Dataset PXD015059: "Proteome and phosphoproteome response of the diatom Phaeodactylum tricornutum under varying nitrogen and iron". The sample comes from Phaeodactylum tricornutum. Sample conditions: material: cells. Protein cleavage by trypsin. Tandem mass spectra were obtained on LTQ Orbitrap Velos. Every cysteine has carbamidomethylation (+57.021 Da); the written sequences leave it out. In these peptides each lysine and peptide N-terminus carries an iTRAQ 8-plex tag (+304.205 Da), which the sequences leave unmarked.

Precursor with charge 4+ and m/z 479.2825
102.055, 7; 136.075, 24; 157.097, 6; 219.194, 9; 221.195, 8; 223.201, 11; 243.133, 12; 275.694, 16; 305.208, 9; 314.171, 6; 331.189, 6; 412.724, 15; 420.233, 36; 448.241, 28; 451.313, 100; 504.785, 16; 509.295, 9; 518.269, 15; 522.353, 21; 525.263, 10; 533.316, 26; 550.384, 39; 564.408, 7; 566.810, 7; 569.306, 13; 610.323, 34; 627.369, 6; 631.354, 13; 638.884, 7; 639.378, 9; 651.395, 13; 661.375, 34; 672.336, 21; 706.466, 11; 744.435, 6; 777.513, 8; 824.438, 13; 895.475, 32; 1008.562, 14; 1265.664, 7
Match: DIQYAIEAGVVK
ID confidence: high
PTMs: only the fixed ones | Molecular formula: C73[13C]14H144N20[15N]2O25 | Calculated monoisotopic mass: 1913.1083 Da | Matched intensity: 59% | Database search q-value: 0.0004 | Neutral mass: 1913.101 Da | Order taken from the database: none
Explained peaks:
451.313 y(1)
550.384 y(2)
275.694 y(2) 2+
706.466 y(4)
777.513 y(5)
627.369 y(9) 2+
420.233 b(1)
533.316 b(2)
661.375 b(3)
824.438 b(4)
895.475 b(5)
1008.562 b(6)
1265.664 b(9)
157.097 internal GV
243.133 internal IE
314.171 internal AIE
102.055 immonium E
136.075 immonium Y
305.208 tag ion